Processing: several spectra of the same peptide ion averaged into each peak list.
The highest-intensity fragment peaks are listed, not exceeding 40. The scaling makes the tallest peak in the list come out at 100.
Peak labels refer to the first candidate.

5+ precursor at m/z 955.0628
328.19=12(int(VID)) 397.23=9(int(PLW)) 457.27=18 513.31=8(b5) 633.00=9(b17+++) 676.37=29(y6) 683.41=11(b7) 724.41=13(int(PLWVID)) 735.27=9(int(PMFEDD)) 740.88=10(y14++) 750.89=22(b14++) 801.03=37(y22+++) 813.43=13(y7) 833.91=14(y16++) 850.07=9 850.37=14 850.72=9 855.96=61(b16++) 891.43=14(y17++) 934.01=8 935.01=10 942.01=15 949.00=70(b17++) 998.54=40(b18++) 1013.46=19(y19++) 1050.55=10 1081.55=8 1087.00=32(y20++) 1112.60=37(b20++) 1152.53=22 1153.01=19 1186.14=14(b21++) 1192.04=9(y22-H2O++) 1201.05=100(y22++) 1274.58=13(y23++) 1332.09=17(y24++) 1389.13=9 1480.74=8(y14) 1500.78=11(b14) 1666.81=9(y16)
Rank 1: VGKDLGLTDESKWAPLWVIDFPMFEDDGEGGLTAMHHPFTSPK (high)
Modifications: none; Chemical formula: C218H320N52O65S2; Theoretical neutral mass: 4770.2775 Da; Backbone bonds with an ion: 16 of 42; Protein: Aspartate--tRNA ligase (aspS, P21889)

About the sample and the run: The biological source of the sample is Escherichia coli. Frag. method: HCD.